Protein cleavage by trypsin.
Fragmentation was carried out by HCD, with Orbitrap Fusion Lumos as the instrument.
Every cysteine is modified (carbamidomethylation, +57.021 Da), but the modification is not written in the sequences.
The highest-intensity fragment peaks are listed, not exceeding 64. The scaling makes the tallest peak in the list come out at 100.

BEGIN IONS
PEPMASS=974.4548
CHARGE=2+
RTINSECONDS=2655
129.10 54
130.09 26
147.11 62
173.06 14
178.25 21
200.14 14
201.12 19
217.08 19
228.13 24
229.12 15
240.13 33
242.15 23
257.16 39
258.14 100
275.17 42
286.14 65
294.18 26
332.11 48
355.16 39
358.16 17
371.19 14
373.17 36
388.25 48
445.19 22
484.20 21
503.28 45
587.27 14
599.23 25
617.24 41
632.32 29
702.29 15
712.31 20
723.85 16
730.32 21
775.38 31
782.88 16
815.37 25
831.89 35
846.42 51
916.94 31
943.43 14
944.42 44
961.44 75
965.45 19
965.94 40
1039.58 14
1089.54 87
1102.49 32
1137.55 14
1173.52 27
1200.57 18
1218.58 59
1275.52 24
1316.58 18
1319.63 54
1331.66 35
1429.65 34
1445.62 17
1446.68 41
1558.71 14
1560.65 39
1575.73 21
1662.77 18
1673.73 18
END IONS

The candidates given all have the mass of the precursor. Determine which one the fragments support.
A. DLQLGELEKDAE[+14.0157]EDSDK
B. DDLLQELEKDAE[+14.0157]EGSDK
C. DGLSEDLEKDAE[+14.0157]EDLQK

C
Series b and y, matched ions: 3 for A, 2 for B and 29 for C.

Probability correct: 0.90
Identified fragments: y1-H2O+ at 129.10; y1-NH3+ at 130.09; y1+ at 147.11; b2+ at 173.06; LS internal at 201.12; SE internal at 217.08; DL internal at 229.12; LQ internal at 242.15; y2-H2O+ at 257.16; a3+ at 258.14; y2+ at 275.17; b3+ at 286.14; SED internal at 332.11; b4-H2O+ at 355.16; EDL internal at 358.16; b4+ at 373.17; y3+ at 388.25; LSED internal at 445.19; b5-H2O+ at 484.20; y4+ at 503.28; b11++ at 587.27; b6-H2O+ at 599.23; b6+ at 617.24; y5+ at 632.32; b7-H2O+ at 712.31; y12++ at 723.85; b7+ at 730.32; y6+ at 775.38; y14++ at 831.89; y7+ at 846.42; y16++ at 916.94; y8-H2O+ at 943.43; y8-NH3+ at 944.42; y8+ at 961.44; parent-H2O++ at 965.45; parent-NH3++ at 965.94; y9+ at 1089.54; b10+ at 1102.49; b11+ at 1173.52; y10-H2O+ at 1200.57; y10+ at 1218.58; b12+ at 1316.58; y11+ at 1331.66; y12-NH3+ at 1429.65; b13+ at 1445.62; y12+ at 1446.68; y13-NH3+ at 1558.71; b14+ at 1560.65; y13+ at 1575.73; y14+ at 1662.77; b15+ at 1673.73